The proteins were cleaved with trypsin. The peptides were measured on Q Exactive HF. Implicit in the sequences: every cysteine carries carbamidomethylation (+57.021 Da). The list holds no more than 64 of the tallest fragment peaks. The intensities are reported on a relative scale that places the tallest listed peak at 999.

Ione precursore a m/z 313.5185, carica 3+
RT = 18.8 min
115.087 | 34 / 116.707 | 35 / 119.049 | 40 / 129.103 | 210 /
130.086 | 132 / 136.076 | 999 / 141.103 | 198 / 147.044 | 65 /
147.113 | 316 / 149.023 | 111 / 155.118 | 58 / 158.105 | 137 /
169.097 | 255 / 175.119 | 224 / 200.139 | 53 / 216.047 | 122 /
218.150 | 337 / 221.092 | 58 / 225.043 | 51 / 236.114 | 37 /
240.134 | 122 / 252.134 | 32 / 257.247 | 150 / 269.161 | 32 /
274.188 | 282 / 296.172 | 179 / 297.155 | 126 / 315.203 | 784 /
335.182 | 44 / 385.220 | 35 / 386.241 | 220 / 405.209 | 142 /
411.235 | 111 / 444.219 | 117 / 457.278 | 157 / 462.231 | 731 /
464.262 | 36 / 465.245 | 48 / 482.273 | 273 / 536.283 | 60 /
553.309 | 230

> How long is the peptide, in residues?
Its length is 10 residues.

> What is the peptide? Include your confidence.
KNAPAAAPAK
Estimated probability: 0.99
Other possibilities: none

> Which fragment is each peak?
147.113 = y1, 218.150 = y2, 315.203 = y3, 158.105 = y3++, 386.241 = y4, 457.278 = y5, 411.235 = b4, 482.273 = b5, 553.309 = b6, 129.103 = y1-H2O, 130.086 = y1-NH3, 200.139 = y2-H2O, 296.172 = b3-H2O, 297.155 = b3-NH3, 464.262 = b5-H2O, 465.245 = b5-NH3, 536.283 = b6-NH3, 141.103 = internal-AP-CO, 169.097 = internal-AP, 240.134 = internal-APA

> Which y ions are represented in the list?
y1, y2, y3, y4 and y5.

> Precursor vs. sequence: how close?
Calc. m/z 313.5188, error -0.9 ppm.